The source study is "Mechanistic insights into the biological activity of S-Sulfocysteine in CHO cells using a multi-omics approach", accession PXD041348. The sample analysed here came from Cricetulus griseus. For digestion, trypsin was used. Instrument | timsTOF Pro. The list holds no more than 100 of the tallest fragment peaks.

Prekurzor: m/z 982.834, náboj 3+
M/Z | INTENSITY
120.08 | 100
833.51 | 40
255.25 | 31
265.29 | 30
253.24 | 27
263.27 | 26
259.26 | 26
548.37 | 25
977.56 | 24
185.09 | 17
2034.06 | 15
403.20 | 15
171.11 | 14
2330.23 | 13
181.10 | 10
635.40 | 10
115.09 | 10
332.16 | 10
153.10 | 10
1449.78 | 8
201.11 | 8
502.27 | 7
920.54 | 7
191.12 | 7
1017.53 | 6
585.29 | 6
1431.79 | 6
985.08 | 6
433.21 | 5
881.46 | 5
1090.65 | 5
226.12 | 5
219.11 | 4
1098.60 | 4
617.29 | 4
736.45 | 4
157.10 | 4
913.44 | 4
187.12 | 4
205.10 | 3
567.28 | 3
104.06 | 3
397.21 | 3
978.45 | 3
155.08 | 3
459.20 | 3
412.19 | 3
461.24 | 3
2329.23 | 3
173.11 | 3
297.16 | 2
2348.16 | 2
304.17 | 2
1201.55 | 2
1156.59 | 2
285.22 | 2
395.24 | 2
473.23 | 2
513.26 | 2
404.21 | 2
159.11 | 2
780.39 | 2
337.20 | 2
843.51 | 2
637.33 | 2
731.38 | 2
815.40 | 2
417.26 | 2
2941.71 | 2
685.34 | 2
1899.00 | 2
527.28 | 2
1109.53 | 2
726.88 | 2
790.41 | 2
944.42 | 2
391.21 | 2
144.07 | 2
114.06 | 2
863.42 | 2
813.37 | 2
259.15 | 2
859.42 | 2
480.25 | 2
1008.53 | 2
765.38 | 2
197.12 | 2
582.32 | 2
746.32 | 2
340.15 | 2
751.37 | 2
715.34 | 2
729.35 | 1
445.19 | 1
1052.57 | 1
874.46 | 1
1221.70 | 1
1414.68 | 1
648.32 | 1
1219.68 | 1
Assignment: (+42.01)-AAFAVDPQAPTLGSEPMMLGSPTSPK(+304.21) 99%
Modified residues: acetylation on the N-terminus and a TMTpro tag on K26
Bond coverage: 15 of 25
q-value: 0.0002
Observed mass: 2945.480 Da
Peak labels: 548.37 = y2; 635.40 = y3; 736.45 = y4; 833.51 = y5; 417.26 = y5^2+; 920.54 = y6; 977.56 = y7; 1090.65 = y8; 1221.70 = y9; 1449.78 = y11; 2034.06 = y17; 1017.53 = y17^2+; 2330.23 = y20; 185.09 = b2; 332.16 = b3; 403.20 = b4; 502.27 = b5; 617.29 = b6; 913.44 = b9; 1431.79 = y11-18; 1008.53 = y17-18^2+; 1156.59 = y20-18^2+; 157.10 = a2; 304.17 = a3; 171.11 = int(AV); 191.12 = int(AF-28); 219.11 = int(AF); 226.12 = int(PQ); 297.16 = int(PQA); 433.21 = int(FAVD); 585.29 = int(PTLGSE); 104.06 = immonium M; 120.08 = immonium F